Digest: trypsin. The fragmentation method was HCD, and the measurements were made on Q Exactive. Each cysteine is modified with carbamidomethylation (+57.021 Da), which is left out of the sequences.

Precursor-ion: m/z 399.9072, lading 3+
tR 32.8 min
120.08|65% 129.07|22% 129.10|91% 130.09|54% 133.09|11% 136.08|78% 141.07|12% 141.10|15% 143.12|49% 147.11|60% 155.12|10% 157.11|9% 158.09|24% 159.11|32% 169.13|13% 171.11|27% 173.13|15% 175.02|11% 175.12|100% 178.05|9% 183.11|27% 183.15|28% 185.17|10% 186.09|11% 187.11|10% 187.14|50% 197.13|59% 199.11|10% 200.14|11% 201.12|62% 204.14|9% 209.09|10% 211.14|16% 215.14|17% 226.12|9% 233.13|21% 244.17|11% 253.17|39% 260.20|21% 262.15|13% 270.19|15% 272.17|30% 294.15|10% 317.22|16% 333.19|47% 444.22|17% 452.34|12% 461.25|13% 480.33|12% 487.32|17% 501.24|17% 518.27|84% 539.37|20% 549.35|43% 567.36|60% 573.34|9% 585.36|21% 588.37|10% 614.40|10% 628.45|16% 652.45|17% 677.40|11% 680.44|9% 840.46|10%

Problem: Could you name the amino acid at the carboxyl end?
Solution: The residue is arginine (R).

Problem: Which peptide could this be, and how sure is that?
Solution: IRPISIGQASR
Match probability: 0.99

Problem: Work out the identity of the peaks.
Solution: y1-H2O = 157.11, y1-NH3 = 158.09, y1 = 175.12, b2-NH3 = 253.17, y2 = 262.15, b2 = 270.19, y3 = 333.19, y4-NH3 = 444.22, a4 = 452.34, y4 = 461.25, b4 = 480.33, y5-NH3 = 501.24, y5 = 518.27, a5 = 539.37, b5-H2O = 549.35, b5 = 567.36, a6 = 652.45, b6 = 680.44

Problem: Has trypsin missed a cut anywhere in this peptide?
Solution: Zero.

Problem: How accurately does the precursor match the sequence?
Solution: The theoretical m/z is 399.9069, which gives an error of +0.7 ppm.

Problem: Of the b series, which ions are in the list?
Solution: b2, b4, b5 and b6.